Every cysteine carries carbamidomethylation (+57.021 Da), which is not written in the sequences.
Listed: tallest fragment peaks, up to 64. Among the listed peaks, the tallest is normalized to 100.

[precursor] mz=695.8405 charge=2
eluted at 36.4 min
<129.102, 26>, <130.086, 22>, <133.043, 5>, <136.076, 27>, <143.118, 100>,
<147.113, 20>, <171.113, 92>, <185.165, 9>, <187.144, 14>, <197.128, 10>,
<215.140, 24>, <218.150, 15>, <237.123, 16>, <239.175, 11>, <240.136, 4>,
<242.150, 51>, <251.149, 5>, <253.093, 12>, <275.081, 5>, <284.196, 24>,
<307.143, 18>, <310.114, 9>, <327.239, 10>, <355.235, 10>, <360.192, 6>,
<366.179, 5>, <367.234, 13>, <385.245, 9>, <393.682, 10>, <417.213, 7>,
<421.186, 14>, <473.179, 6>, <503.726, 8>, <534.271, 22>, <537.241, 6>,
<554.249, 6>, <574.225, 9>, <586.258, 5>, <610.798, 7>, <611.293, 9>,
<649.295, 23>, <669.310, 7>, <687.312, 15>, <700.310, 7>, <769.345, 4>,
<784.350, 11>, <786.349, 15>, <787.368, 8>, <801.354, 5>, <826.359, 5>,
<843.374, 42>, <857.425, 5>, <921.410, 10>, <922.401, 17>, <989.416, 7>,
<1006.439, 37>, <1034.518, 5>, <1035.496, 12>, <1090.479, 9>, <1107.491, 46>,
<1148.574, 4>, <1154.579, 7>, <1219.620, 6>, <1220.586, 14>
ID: AVITYGHDLNCK, probability 0.99
Calculated mass: 1389.6711 Da | Mass error: -3.3 ppm | Explained intensity: 70% | Cleavages seen: 10 of 11 | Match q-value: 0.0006 | Order taken from the database: A1-V2
Fragment assignments:
a2: 143.12
b2: 171.11
y9: 1107.49
y7: 843.37
y8: 1006.44
imm(Y): 136.08
y1-H2O: 129.10
b3: 284.20
int. IT: 215.14
y5: 649.30
y1-NH3: 130.09
y4: 534.27
y1: 147.11
y2: 307.14
y6: 786.35
int. IT-CO: 187.14
y10: 1220.59
y3: 421.19
b4-H2O: 367.23
int. HD: 253.09
y6++: 393.68
int. IT-H2O: 197.13
b4: 385.25
int. GHD: 310.11
y8++: 503.73
y10++: 610.80
y8-NH3: 989.42
y9++: 554.25
int. YGHD: 473.18
int. NC: 275.08
y7-NH3: 826.36
imm(C(cam)): 133.04
b8: 857.43
int. HDL: 366.18

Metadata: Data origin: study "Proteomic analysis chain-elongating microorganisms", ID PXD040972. Sample conditions: organism: Clostridium kluyveri-dominated enrichment culture; material: cell pellet; medium: mineral medium. The peptides result from digestion with trypsin. MS/MS on Q Exactive, fragmentation by HCD.